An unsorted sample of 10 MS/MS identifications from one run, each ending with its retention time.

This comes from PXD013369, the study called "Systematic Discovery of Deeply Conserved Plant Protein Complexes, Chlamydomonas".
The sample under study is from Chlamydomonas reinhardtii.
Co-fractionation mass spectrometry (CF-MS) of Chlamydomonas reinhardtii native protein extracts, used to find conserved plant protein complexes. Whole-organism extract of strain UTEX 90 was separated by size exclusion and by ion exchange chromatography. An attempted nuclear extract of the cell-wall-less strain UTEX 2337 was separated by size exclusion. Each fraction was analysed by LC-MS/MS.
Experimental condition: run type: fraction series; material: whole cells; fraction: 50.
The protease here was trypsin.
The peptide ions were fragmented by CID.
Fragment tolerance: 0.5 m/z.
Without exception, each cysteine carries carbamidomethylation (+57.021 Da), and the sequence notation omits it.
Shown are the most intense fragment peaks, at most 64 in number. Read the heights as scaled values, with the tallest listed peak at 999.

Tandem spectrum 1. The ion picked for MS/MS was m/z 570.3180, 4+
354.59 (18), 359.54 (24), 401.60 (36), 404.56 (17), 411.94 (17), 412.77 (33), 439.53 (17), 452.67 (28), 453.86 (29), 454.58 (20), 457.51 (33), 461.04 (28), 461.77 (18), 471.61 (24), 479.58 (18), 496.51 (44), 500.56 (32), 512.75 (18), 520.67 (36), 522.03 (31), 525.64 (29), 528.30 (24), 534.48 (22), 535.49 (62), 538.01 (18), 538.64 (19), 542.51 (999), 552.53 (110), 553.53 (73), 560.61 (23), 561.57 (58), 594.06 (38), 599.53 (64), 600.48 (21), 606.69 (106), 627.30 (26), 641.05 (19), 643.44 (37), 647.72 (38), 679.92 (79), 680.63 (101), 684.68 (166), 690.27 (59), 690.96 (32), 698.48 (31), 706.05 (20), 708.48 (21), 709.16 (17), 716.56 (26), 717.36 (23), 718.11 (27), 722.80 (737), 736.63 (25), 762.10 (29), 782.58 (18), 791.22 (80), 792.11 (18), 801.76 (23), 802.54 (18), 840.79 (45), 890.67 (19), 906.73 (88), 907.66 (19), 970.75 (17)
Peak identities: y19+++ 722.80 | y11++ 606.69 | y16++ 906.73 | y12++ 679.92 | y5 643.44 | b14++ 762.10 | y13++ 736.63
Call: IPQKPGWLFGDVALLFHSPR (99%)
RT: 55.5 min

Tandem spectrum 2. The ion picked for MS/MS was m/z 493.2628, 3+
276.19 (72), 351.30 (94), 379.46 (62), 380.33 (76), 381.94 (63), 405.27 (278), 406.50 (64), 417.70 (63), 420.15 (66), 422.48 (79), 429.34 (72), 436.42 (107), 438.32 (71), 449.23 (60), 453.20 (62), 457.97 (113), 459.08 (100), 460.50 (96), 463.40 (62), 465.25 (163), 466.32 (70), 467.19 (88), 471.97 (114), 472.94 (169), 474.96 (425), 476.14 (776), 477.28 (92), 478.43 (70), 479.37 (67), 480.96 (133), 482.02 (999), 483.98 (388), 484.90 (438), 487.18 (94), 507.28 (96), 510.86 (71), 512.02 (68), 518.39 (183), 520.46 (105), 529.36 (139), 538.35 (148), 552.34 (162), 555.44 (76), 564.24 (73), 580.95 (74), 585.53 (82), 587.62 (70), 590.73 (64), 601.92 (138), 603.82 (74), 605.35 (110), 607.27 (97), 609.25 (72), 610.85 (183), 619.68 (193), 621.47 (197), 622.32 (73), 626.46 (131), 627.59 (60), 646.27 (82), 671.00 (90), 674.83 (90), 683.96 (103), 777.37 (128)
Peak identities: y3 405.27 | y11++ 621.47 | b4 465.25 | b11++ 601.92 | y7 777.37 | y8++ 457.97 | b8++ 436.42 | y5 607.27 | y9++ 507.28 | b6++ 351.30 | y12++ 671.00 | b5 564.24 | y2 276.19 | b4 M+1 466.32
Call: HVVEVHGLTTETR (99%)
RT: 18.9 min

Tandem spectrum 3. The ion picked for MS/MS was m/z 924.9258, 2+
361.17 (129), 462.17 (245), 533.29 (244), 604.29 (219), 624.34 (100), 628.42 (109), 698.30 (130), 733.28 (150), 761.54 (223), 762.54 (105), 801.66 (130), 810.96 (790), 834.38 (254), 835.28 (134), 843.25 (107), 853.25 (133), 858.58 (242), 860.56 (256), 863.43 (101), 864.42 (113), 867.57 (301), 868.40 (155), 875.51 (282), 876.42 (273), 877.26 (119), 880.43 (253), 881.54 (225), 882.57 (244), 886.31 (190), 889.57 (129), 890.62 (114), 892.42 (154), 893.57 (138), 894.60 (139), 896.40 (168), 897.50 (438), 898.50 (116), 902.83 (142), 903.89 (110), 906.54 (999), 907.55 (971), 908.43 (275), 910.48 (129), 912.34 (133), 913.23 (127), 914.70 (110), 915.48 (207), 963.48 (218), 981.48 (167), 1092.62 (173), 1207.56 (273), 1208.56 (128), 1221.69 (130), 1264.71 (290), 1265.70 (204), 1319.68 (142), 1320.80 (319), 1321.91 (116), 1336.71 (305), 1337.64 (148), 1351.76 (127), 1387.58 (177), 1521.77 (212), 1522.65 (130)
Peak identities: y15++ 810.96 | y12 1336.71 | y11 1207.56 | y16++ 860.56 | y8 834.38 | y4 462.17 | y5 533.29 | y14++ 761.54 | y6 604.29 | y9 963.48 | y14 1521.77 | b8 886.31 | b13 1387.58 | y10 1092.62 | y7 733.28 | y12 M+1 1337.64 | y8 M+1 835.28 | y14 M+1 1522.65 | y3 361.17 | y11 M+1 1208.56 | b6-H2O 624.34
Call: EVVGQEDEETEAATSVR (99%)
RT: 30.7 min

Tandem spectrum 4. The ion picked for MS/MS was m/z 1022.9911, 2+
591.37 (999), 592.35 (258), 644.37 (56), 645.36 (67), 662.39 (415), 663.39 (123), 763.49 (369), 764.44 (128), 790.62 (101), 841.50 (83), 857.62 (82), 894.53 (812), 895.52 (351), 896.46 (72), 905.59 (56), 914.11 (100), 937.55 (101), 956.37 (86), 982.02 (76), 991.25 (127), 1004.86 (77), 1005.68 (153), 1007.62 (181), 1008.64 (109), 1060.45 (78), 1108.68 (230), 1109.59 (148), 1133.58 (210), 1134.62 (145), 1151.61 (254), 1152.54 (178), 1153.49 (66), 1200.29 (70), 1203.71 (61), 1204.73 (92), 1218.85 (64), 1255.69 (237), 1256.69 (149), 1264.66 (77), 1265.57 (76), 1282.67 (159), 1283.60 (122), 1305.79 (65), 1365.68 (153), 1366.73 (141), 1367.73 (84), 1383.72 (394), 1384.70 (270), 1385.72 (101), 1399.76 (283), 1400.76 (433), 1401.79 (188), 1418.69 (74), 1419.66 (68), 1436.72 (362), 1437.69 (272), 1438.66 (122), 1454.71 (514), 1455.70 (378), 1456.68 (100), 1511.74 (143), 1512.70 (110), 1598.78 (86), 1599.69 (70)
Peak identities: y5 or b6 591.37 | y8 894.53 | y13 or b14 1454.71 | y6 or b7 662.39 | y12 1383.72 | y7 763.49 | b14-H2O 1436.72 | y8 M+1 895.52 | y12 M+1 1384.70 | b11 1151.61 | y11 1255.69 | y10 1108.68 | b11-H2O 1133.58 | y9 1007.62 | b11 M+1 1152.54 | b12 1282.67 | b13-H2O 1365.68 | y11 M+1 1256.69 | y10 M+1 1109.59 | y14 1511.74 | y7 M+1 764.44 | b12 M+1 1283.60 | y14 M+1 1512.70 | y9 M+1 1008.64 | b9 937.55 | y17++ 914.11 | y15 1598.78 | y16++ 857.62 | b12-H2O 1264.66 | y15 M+1 1599.69
Call: AFIDSGAQM(+15.99)TIMTAPFAEK (99%)
RT: 51.7 min

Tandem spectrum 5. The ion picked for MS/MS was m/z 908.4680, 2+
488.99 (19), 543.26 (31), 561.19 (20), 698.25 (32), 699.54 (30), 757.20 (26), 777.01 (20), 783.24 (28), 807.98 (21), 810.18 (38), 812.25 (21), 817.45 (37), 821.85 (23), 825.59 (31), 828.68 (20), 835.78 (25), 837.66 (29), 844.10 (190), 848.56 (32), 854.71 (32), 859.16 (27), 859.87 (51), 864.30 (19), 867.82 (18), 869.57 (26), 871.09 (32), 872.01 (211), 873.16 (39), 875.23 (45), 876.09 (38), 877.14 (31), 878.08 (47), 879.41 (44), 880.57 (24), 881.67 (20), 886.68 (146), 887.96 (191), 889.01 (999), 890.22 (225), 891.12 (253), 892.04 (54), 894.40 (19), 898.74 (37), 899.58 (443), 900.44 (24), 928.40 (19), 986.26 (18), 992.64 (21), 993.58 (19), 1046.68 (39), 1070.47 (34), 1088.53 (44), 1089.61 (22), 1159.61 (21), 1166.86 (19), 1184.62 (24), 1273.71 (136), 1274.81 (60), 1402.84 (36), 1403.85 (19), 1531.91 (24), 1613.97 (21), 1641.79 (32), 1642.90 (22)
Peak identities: precursor-H2O++ 899.58 | y16++ 844.10 | y13 1273.71 | y13 M+1 1274.81 | y10 1046.68 | y8 817.45 | y14 1402.84 | b16 1641.79 | b4 543.26 | b11 1184.62 | b16 M+1 1642.90 | y11 1159.61 | a16 1613.97 | y14 M+1 1403.85
Call: ERQEGGLTQGQATTLAR (99%)
RT: 21.5 min

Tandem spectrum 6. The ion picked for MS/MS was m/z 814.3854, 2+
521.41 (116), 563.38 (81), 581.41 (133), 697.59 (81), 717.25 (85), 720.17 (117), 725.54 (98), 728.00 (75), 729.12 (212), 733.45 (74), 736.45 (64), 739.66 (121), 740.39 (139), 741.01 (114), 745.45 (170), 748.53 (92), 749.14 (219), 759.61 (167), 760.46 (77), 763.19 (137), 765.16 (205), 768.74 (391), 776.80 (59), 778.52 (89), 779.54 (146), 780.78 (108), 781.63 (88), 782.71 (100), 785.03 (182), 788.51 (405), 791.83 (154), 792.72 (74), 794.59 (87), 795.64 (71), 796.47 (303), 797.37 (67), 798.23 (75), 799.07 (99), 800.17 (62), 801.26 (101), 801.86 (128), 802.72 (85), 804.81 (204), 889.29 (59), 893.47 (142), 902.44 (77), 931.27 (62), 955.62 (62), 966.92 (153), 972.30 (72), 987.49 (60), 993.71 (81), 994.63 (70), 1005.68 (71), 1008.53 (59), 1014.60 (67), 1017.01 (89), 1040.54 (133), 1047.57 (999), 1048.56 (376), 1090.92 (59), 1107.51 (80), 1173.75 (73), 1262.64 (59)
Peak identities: y9 1047.57 | y9 M+1 1048.56 | y7 893.47 | b5 581.41 | y4 521.41 | y13++ 741.01 | b7-H2O 717.25 | y12++ 697.59 | b5-H2O 563.38 | b10 1107.51 | y6 733.45 | y11 1262.64 | b9 1008.53
Call: FSMSQPGCLVLTCK (99%)
RT: 47.9 min

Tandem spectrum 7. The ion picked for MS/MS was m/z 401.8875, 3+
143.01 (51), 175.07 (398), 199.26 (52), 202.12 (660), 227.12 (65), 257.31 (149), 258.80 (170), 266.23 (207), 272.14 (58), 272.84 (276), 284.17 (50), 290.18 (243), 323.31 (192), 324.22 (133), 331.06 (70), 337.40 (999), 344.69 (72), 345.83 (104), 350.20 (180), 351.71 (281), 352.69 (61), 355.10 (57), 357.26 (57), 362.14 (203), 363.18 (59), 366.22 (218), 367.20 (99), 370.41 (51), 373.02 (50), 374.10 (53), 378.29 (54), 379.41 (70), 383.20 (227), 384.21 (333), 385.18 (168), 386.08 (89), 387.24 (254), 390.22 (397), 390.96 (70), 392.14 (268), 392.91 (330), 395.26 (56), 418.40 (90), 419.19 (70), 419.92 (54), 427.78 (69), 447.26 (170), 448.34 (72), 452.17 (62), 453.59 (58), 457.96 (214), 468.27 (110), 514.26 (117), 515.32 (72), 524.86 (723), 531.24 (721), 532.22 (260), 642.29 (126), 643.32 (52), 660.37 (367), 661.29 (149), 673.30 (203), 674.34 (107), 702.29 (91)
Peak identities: b6++ 337.40 | y4 531.24 | y3++ 202.12 | y1 175.07 | y5 660.37 | b5++ 272.84 | y4 M+1 532.22 | y2 290.18 | b8++ 457.96 | y4++ 266.23 | b6 673.30 | b3 350.20 | b4 447.26 | y5 M+1 661.29 | y5-H2O 642.29 | y4-NH3 514.26 | b6 M+1 674.34 | y6++ 379.41 | y7++ 427.78 | y2-H2O 272.14
Call: IHVPPEQLDR (99%)
RT: 22.2 min

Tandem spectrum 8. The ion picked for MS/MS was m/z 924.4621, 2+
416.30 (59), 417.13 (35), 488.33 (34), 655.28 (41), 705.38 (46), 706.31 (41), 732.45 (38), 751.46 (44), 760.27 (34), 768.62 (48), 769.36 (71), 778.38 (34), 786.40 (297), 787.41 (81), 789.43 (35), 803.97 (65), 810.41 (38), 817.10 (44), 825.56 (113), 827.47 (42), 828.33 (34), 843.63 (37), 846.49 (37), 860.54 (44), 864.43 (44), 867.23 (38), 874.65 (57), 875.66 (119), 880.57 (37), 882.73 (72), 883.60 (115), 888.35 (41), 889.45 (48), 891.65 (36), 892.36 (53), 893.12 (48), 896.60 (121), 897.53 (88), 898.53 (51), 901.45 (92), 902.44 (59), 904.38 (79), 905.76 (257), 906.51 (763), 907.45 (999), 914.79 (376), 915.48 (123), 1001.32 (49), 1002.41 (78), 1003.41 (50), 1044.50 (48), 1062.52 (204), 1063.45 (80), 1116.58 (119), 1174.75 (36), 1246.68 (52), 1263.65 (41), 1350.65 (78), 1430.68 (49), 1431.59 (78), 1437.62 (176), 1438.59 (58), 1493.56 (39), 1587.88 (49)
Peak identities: y7 786.40 | b11 1062.52 | y14 1437.62 | precursor-H2O++ 915.48 | y11 1116.58 | y16++ 825.56 | y8 901.45 | y7 M+1 787.41 | b11 M+1 1063.45 | y9 1002.41 | y13 1350.65 | y8 M+1 902.44 | y14 M+1 1438.59 | b13 1246.68 | y9 M+1 1003.41 | b16 1587.88 | b11-H2O 1044.50 | y12 1263.65 | b7 732.45 | b9 846.49 | b8 789.43 | y4 488.33
Call: VVLVSSM(+15.99)GGTDPSNNLNK (99%)
RT: 32.2 min

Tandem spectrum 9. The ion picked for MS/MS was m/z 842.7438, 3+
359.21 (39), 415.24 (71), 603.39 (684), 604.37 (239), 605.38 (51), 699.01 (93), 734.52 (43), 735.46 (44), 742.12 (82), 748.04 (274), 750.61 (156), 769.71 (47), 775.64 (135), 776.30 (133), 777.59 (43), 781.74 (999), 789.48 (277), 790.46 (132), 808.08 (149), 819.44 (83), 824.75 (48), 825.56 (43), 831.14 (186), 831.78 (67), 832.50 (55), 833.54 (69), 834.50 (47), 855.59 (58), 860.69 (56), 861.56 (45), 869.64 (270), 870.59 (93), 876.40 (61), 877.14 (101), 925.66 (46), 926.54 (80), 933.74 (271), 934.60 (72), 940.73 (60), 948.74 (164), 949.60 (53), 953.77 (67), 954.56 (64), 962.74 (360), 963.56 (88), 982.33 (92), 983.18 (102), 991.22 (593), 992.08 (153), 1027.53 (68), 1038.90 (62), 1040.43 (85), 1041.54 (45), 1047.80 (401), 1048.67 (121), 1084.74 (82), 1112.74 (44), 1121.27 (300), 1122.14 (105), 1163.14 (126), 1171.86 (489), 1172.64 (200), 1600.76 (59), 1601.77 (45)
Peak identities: y20+++ 781.74 | y5 603.39 | y17++ 991.22 | y20++ 1171.86 | y18++ 1047.80 | b17++ 962.74 | y19++ 1121.27 | y6 789.48 | y19+++ 748.04 | y16++ 933.74 | b16++ 869.64 | y5 M+1 604.37 | y13++ 750.61 | y14++ 808.08 | b7 or y20-H2O+++ 775.64 | y6 M+1 790.46 | y18+++ 699.01 | y8 1040.43 | y21+++ 819.44 | b19++ 1084.74 | y7 926.54 | b4-H2O 415.24 | b9 1027.53 | y15++ 876.40 | b15 1600.76 | b16-H2O++ 860.69 | b15 M+1 1601.77 | y8 M+1 1041.54 | y3 359.21
Call: AITFIDNHDTGSTLNHWPFPSR (99%)
RT: 49.8 min

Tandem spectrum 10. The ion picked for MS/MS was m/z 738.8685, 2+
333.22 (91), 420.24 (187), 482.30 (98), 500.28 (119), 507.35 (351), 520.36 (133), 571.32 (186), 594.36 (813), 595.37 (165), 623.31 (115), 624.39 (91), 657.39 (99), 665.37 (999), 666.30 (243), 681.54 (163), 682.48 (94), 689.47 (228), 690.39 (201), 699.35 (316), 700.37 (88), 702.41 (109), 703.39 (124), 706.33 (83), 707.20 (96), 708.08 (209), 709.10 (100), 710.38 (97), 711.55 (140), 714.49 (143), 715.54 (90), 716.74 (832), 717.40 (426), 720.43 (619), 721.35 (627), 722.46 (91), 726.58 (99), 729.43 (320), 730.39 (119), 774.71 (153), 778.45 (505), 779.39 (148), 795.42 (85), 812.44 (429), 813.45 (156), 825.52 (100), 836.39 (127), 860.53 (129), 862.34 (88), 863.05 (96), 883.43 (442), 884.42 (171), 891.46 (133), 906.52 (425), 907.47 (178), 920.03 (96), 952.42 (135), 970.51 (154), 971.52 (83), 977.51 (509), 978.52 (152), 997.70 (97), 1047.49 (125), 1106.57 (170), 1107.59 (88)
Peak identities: y7 665.37 | y6 594.36 | y10 977.51 | y8 778.45 | b9 883.43 | b8 812.44 | y9 906.52 | y5 507.35 | precursor-H2O++ 729.43 | b7 699.35 | y7 M+1 666.30 | y4 420.24 | b6 571.32 | y9 M+1 907.47 | b9 M+1 884.42 | y11 1106.57 | y6 M+1 595.37 | b8 M+1 813.45 | b10 970.51 | y10 M+1 978.52 | y8 M+1 779.39 | b10-H2O 952.42 | b5 500.28 | b5-H2O 482.30 | y3 333.22 | b7 M+1 700.37 | y11 M+1 1107.59 | b8-NH3 795.42 | b10 M+1 971.52
Call: LADAEAQLASSSSAR (99%)
RT: 28.5 min